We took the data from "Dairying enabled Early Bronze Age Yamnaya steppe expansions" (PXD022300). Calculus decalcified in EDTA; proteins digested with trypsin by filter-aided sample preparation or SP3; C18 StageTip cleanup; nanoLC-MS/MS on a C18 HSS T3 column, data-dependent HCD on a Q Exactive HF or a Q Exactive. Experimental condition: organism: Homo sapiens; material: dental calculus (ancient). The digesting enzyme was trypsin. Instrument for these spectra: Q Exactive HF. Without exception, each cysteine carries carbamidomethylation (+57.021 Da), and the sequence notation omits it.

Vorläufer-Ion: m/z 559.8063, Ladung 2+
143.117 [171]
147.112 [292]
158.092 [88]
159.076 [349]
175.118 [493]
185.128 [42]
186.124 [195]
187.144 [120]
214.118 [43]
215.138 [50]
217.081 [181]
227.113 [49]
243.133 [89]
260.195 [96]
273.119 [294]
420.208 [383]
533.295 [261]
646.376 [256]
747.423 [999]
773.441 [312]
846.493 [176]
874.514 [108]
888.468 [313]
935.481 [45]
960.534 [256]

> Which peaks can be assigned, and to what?
y1 +K = 147.112, y4 +GSE = 420.208, y5 +I = 533.295, y6 +L = 646.376, y7 +T = 747.423, y8 +V = 846.493, y9 +N = 960.534, b2 +SA = 159.076, b3 +N = 273.119, internal NV-CO = 186.124, internal TL-CO = 187.144, internal NV = 214.118, internal TL = 215.138, internal SE = 217.081

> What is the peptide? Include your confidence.
SANVTLIGSEK
Estimated confidence: 99%